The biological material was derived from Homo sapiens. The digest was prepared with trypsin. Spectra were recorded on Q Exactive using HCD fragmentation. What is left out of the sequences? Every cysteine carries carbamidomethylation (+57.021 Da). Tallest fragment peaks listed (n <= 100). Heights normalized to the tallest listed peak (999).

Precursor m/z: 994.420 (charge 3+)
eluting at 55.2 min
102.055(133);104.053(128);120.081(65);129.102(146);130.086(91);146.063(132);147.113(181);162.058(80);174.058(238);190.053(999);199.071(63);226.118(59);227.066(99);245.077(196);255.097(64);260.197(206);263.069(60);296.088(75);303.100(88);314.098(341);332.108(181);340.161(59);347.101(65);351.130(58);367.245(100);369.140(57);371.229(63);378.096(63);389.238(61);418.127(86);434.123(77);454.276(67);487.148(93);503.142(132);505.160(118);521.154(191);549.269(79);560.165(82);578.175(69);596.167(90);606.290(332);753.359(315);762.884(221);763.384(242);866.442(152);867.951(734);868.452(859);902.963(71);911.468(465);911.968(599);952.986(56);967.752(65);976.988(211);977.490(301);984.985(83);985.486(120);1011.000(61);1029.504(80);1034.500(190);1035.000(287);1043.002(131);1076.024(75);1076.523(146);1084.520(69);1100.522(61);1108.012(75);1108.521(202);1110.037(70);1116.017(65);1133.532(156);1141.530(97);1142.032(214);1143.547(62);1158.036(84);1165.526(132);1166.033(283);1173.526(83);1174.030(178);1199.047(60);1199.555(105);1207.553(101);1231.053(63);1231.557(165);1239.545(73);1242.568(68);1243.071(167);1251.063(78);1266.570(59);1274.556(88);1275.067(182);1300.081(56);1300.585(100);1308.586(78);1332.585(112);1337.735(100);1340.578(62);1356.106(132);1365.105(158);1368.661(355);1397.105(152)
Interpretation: (+42.01)-M(+15.99)EDSMDM(+15.99)DMSPLRPQNYLFGCELK (70%); (+42.01)-MEDSM(+15.99)DM(+15.99)DMSPLRPQNYLFGCELK (20%)
Peaks accounted for for the first candidate: y1 (147.113), y2 (260.197), y3 (389.238), y4 (549.269), y5 (606.290), y6 (753.359), y7 (866.442), y8 (1029.504), y9 (1143.547), y11 (1368.661), y12^2 (762.884), y14^2 (867.951), y15^2 (911.468), y16^2 (976.988), y17^2 (1034.500), y18^2 (1108.012), y19^2 (1165.526), y20^2 (1231.053), b1 (190.053), b3 (434.123), b4 (521.154), y1-H2O (129.102), y1-NH3 (130.086), y3-H2O (371.229), y15-NH3^2 (902.963), y18-CH4SO^2 (1076.024), y19-CH4SO^2 (1133.532), y20-CH4SO^2 (1199.047), b2-CH4SO (255.097), b4-H2O (503.142), a1 (162.058), int. EDS-H2O (314.098), int. EDS (332.108), int. PQN (340.161), int. GCE (347.101), int. PLR (367.245), int. DM(+15.99)D (378.096), int. SPLR (454.276), immonium E (102.055), immonium M (104.053), immonium F (120.081), y12^2 iso1 (763.384), y14^2 iso1 (868.452), y15^2 iso1 (911.968), y16^2 iso1 (977.490), y17^2 iso1 (1035.000), y18-CH4SO^2 iso1 (1076.523), y19^2 iso1 (1166.033), y20-CH4SO^2 iso1 (1199.555), y20^2 iso1 (1231.557)